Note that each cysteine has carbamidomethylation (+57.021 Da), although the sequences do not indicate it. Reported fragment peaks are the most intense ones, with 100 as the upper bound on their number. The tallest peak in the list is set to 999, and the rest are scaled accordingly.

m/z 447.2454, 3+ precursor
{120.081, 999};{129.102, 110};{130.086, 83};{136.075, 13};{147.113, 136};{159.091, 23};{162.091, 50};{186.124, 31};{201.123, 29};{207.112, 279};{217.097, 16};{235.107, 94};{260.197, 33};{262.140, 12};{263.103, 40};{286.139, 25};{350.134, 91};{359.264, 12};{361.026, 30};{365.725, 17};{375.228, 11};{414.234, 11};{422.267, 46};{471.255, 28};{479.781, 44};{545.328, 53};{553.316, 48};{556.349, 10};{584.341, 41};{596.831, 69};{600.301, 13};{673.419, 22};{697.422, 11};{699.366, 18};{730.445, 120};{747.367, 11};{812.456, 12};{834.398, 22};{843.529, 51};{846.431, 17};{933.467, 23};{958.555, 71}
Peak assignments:
* 120.081 = Imm-F
* 129.102 = y1-H2O
* 130.086 = y1-NH3
* 147.113 = y1
* 186.124 = int. GK
* 207.112 = a2
* 217.097 = b2-H2O
* 235.107 = b2
* 260.197 = y2
* 263.103 = int. FD
* 286.139 = int. DLG
* 350.134 = int. SFD
* 359.264 = y3
* 365.725 = y7++
* 414.234 = int. DLGK
* 422.267 = y8++
* 479.781 = y9++
* 545.328 = y5
* 553.316 = y10++
* 596.831 = y11++
* 673.419 = y6
* 730.445 = y7
* 843.529 = y8
* 958.555 = y9
Peptide call: FSFDLGKGEVIK
Estimated confidence: 99%
Mods: none | Calculated mass: 1338.7184 Da | Precursor mass error: -3.0 ppm | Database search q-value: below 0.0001 | Protein match: Peptidyl-prolyl cis-trans isomerase FKBP4 (FKBP4, Q02790) | Residues: 77-88 | Residues the ladder does not order: G8-E9

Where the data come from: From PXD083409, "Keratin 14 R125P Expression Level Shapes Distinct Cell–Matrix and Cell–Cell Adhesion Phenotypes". Taxonomy: Homo sapiens. The sample: material: integrin adhesion complexes from keratinocytes; time: 72 h culture; extract: DTBP-crosslinked integrin adhesion complex isolation, in-gel trypsin digestion. The digesting enzyme was trypsin. The peptides were measured on Q Exactive HF.